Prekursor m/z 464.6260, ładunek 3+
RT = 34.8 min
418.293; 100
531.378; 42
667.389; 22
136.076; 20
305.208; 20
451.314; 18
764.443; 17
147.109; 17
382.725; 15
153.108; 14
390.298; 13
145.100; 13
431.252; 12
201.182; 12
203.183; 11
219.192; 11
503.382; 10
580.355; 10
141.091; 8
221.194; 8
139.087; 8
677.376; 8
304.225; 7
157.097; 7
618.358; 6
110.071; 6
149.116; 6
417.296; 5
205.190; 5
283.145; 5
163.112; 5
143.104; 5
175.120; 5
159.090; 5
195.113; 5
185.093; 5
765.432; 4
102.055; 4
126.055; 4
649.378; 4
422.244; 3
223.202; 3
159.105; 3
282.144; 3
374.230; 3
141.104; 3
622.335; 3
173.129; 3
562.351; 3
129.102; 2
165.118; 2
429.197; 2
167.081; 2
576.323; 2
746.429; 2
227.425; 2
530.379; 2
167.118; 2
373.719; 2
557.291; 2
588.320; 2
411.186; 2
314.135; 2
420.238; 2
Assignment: [iTRAQ8plex]-LLPPSEK[iTRAQ8plex] - 99%
Modified residues: an iTRAQ 8-plex tag on the N-terminus and an iTRAQ 8-plex tag on K7
Calculated monoisotopic mass: 1390.8645 Da
Bonds covered: 6 of 6
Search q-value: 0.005
Measured neutral mass: 1390.856 Da
Explained peaks:
102.06	imm E
157.10	int PS-28
167.08	int PS-18
167.12	int PP-28
185.09	int PS
195.11	int PP
282.14	int PPS
305.21	intact tag
314.14	int PSE
373.72	y(4)-18^2+
382.73	y(4)^2+
390.30	a(1)
411.19	int PPSE
418.29	b(1)
422.24	y(5)-18^2+
431.25	y(5)^2+
451.31	y(1)
503.38	a(2)
531.38	b(2)
562.35	y(2)-18
580.36	y(2)
649.38	y(3)-18
667.39	y(3)
746.43	y(4)-18
764.44	y(4)

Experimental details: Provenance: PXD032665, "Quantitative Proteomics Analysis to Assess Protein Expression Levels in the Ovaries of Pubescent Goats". Sample organism: Capra hircus. The sample: strain: Anhui white goat; material: ovary; itraq mix: prepubertal and pubertal ovaries. Peptides were generated by digestion with trypsin. Mass spectrometer: Q Exactive HF.